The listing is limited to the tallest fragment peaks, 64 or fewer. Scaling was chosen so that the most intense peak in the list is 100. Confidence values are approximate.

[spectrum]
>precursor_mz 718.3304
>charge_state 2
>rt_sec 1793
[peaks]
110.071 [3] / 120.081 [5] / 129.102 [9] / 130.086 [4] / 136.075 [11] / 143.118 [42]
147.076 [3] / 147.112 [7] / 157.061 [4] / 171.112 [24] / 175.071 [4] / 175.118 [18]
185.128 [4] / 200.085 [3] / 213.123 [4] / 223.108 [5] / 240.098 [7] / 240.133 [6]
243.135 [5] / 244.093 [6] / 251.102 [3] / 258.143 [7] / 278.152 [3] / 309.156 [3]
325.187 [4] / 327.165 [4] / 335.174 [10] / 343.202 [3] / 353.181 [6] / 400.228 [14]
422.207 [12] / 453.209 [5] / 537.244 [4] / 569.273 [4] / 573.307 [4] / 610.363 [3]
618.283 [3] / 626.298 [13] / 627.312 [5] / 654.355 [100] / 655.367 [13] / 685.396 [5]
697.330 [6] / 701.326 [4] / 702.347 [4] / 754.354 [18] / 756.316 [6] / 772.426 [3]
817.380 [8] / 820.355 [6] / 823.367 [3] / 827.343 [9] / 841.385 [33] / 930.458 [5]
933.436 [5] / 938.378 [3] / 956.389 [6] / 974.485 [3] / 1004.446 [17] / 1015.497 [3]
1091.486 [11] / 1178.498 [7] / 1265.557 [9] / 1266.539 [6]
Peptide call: GISSSYSGAGFSGMK
Assignment confidence: very strong
Modified residues: none
Formula: C61H94N16O22S
Bonds covered: 13 of 14
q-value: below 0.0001
Observed mass: 1434.646 Da
Ion assignments:
120.08 immonium F
129.10 y1-H2O
130.09 y1-NH3
136.08 immonium Y
143.12 a2
147.08 int. SS-CO
147.11 y1
157.06 int. SS-H2O
171.11 b2
175.07 int. SS
223.11 int. SY-CO
240.13 b3-H2O
251.10 int. SY
258.14 b3
278.15 y2
327.17 b4-H2O
335.17 y3
422.21 y4
537.24 y11-H2O²⁺
569.27 y5
626.30 y6
697.33 y7
754.35 y8
823.37 y9-H2O
841.39 y9
1004.45 y10
1091.49 y11
1178.50 y12
1265.56 y13

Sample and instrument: The digest was prepared with trypsin. Fragmentation by HCD; spectra measured on Q Exactive.